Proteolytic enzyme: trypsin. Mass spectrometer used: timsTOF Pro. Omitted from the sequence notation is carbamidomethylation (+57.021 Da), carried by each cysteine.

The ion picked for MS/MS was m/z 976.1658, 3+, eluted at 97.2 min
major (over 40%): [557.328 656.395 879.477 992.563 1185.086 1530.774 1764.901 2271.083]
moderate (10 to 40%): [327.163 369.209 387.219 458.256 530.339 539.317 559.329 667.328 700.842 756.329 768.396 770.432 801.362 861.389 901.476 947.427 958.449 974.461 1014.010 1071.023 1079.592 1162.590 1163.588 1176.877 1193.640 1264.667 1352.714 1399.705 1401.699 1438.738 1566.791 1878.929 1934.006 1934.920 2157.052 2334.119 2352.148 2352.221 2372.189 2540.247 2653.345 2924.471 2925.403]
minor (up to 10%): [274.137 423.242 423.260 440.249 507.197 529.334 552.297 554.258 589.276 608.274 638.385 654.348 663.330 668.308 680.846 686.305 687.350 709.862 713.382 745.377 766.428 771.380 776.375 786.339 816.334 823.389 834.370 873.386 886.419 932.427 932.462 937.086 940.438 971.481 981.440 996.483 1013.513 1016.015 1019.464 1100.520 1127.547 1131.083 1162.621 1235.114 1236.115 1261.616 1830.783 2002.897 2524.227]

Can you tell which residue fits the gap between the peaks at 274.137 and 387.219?
Peak-to-peak difference 113.082; matches leucine or isoleucine (L/I), residue mass 113.084.

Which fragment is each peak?
274.137 is b(3); 327.163 is internal-PTGA; 369.209 is b(4)-H2O; 387.219 is b(4); 423.260 is y(3); 440.249 is y(7)++; 458.256 is b(5); 507.197 is internal-NMFN; 529.334 is a(6); 539.317 is b(6)-H2O; 552.297 is y(4); 557.328 is b(6); 638.385 is b(7)-H2O; 656.395 is b(7); 667.328 is y(5); 770.432 is b(8); 879.477 is y(7); 901.476 is b(9); 992.563 is y(8); 1013.513 is y(19)++; 1079.592 is y(9); 1127.547 is y(21)-NH3++; 1162.590 is b(11); 1193.640 is y(10); 1235.114 is y(23)++; 1261.616 is y(24)-H2O++; 1264.667 is y(11); 1399.705 is b(14)-H2O; 1438.738 is y(13); 1566.791 is y(15); 1764.901 is y(17); 1878.929 is y(18); 1934.920 is b(20); 2157.052 is y(20); 2271.083 is y(21); 2352.148 is y(22)-H2O; 2540.247 is y(24); 2653.345 is y(25)

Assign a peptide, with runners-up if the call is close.
SSVLAVVNMFNPTGASSANSLIVDEYLK, very strong, 99%

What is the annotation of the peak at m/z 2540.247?
Ion y(24) is the peak at m/z 2540.247: the last 24 residues (AVVNMFNPTGASSANSLIVDEYLK), charge 1+.